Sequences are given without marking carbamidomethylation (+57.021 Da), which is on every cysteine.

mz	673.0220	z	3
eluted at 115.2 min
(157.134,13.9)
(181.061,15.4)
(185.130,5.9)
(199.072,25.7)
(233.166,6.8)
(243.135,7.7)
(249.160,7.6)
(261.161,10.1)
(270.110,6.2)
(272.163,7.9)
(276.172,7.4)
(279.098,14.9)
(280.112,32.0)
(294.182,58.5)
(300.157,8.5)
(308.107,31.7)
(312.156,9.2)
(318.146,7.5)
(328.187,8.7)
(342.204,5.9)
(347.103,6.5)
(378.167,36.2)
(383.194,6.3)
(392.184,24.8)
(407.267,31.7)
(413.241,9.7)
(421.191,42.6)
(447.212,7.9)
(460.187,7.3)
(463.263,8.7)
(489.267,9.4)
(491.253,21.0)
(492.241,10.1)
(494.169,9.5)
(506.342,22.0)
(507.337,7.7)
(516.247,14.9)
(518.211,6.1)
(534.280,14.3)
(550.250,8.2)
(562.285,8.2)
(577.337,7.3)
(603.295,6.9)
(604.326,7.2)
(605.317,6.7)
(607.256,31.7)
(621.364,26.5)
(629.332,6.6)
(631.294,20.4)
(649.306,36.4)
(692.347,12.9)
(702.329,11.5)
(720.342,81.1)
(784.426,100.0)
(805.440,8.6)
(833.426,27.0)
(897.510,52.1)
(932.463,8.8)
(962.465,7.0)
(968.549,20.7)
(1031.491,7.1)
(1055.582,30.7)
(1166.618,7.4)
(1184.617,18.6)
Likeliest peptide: CFLLDAIESAIYDVIFK
Reliability: 0.90
PTMs: only the fixed ones
Chemical formula: C95H145N19O27S
Calculated monoisotopic mass: 2016.0278 Da
Share of listed intensity explained: 75%
Cleavages seen: 13 of 16
Stretches of unproven order: C1-F2, D13-V14, F16-K17
Annotation:
ion	m/z
y6	784.426
b6	720.342
y2	294.182
y7	897.510
b3	421.191
b5	649.306
internal YDV	378.167
a2	280.112
b2	308.107
y3	407.267
y9	1055.582
b7	833.426
y5	621.364
internal IYD	392.184
internal IYDV	491.253
y8	968.549
b5-H2O	631.294
y10	1184.617
internal YD	279.098
b4	534.280
internal AI-CO	157.134
a6	692.347
b6-H2O	702.329
internal FL	261.161
internal LLDA	413.241
internal DVI	328.187
internal LDA	300.157
internal SAI	272.163
internal IE	243.135
y2-H2O	276.172
y10-H2O	1166.618
b9-H2O	1031.491
b8	962.465
internal FL-CO	233.166
internal LLD	342.204
internal AI	185.130

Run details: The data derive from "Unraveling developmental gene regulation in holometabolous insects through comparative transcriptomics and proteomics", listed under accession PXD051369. The sample was taken from Bombyx mori. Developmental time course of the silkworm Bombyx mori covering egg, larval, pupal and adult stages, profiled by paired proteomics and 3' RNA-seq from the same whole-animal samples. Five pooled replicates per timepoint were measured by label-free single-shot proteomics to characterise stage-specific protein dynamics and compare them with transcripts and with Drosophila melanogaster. Experimental condition: material: whole animal; time: pupa, day 3 post-pupation; stage: pupa. The protease used was trypsin. The mass spectrometer used was Orbitrap Exploris 480, with HCD as the fragmentation method.